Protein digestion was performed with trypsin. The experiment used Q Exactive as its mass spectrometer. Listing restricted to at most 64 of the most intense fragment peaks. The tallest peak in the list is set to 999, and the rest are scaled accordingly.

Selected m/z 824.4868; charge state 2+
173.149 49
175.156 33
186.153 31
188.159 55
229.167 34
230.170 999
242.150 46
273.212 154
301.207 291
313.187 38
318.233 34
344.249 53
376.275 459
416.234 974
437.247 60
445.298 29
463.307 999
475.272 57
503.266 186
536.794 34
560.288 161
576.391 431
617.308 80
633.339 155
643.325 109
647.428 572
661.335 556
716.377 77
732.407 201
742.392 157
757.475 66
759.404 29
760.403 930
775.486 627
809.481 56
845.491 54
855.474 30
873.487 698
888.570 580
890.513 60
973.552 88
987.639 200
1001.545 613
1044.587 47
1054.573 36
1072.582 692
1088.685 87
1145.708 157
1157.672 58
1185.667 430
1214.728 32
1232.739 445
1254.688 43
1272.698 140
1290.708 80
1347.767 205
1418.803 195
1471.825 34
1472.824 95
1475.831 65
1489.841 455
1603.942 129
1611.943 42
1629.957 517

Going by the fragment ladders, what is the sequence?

For precursor m/z 824.4868 and charge 2+: neutral mass 1646.959 Da.

Series: y; read from: C-terminus; start: water plus a proton (19.018):
y1 376.275: +357.257 = K(+229.16)
y2 463.307: +87.032 = S
y3 576.391: +113.084 = L/I
y4 647.428: +71.037 = A
y5 775.486: +128.058 = Q
y6 888.570: +113.084 = L/I
y7 987.639: +99.069 = V
y8 1088.685: +101.046 = T
y9 1145.708: +57.023 = G
y10 1232.739: +87.031 = S
y11 1347.767: +115.028 = D
Taking the last y ion from MH+ leaves 300.20 = A with the terminal +229.16

The b ions, taken from the N-terminus, build up from a proton (1.007):
b1 301.207: +300.200 = A with the terminal +229.16
b2 416.234: +115.027 = D
b3 503.266: +87.032 = S
b4 560.288: +57.022 = G
b5 661.335: +101.047 = T
b6 760.403: +99.068 = V
b7 873.487: +113.084 = L/I
b8 1001.545: +128.058 = Q
b9 1072.582: +71.037 = A
b10 1185.667: +113.085 = L/I
b11 1272.698: +87.031 = S
Delta (MH+ - H2O - last b): 357.26 = K(+229.16)

For the matched peptide, (tmt)-ADSGTVIQAISK(tmt), the calculated mass is 1646.961 Da. Caveat: nothing in these steps tells L from I.

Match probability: 99%
Ions assigned: {"376.275": "y1", "463.307": "y2", "576.391": "y3", "647.428": "y4", "775.486": "y5", "888.570": "y6", "987.639": "y7", "1088.685": "y8", "1145.708": "y9", "1232.739": "y10", "1347.767": "y11", "301.207": "b1", "416.234": "b2", "503.266": "b3", "560.288": "b4", "661.335": "b5", "760.403": "b6", "873.487": "b7", "1001.545": "b8", "1072.582": "b9", "1185.667": "b10", "1272.698": "b11", "445.298": "y2-H2O", "757.475": "y5-H2O", "1214.728": "y10-H2O", "643.325": "b5-H2O", "742.392": "b6-H2O", "855.474": "b7-H2O", "1054.573": "b9-H2O", "1254.688": "b11-H2O", "273.212": "a1", "475.272": "a3", "633.339": "a5", "732.407": "a6", "845.491": "a7", "973.552": "a8", "1044.587": "a9", "1157.672": "a10", "242.150": "internal IQ", "313.187": "internal IQA", "230.170": "tag ion"}